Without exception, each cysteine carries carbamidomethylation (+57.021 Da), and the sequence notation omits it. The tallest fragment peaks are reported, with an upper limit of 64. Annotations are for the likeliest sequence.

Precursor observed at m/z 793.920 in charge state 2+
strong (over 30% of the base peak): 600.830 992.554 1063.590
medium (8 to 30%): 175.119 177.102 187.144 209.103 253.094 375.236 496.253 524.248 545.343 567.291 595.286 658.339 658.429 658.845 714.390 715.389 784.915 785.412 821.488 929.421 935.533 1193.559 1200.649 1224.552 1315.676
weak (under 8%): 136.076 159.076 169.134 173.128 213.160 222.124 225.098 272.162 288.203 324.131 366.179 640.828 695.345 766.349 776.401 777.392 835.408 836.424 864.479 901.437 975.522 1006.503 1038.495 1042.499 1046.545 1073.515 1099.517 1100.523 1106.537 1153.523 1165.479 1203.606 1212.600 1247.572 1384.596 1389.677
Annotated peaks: 175.12 -> y1, 288.20 -> y2, 375.24 -> y3, 545.34 -> y5, 658.43 -> y6, 821.49 -> y7, 935.53 -> y8, 992.55 -> y9, 1063.59 -> y10, 1200.65 -> y11, 600.83 -> y11++, 1315.68 -> y12, 658.34 -> y12++, 159.08 -> b2, 272.16 -> b3, 524.25 -> b5, 595.29 -> b6, 766.35 -> b8, 929.42 -> b9, 1042.50 -> b10, 1099.52 -> b11, 1212.60 -> b12, 975.52 -> y9-NH3, 496.25 -> a5, 567.29 -> a6, 784.92 -> prec-H2O++, 785.41 -> prec-NH3++, 209.10 -> internal HA, 225.10 -> internal DH-CO, 253.09 -> internal DH, 324.13 -> internal DHA, 366.18 -> internal IDH, 136.08 -> immonium Y, 658.85 -> y12++ 13C, 1100.52 -> b11 13C
Leading candidate: SAIDHAGNYIGISLR
Confidence: confident, 99%
Monoisotopic mass: 1585.8213 Da; Matched intensity: 77%; Source protein: DnaJ homolog subfamily C member 13 (DNAJC13, O75165); Residues: 193-207; Taxon: Homo sapiens; Precursor neutral mass: 1585.825 Da; Order taken from the database: S1-A2

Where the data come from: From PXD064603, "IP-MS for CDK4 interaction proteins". The sample was prepared from Homo sapiens. HEK-293T cells transfected with Flag-CDK4 or Flag empty vector for 48 h, NP-40 lysis, Flag M2-agarose immunoprecipitation, SDS-PAGE, in-gel digestion; Orbitrap Fusion Lumos LC-MS/MS. Sample details: strain: HEK-293T; material: cells; genotype: Flag empty vector; treatment: anti-Flag immunoprecipitation; time: 48 h after transfection; extract: Flag M2-agarose pull-down, SDS-PAGE. The proteins had been digested by trypsin. These are HCD spectra acquired on Orbitrap Fusion Lumos.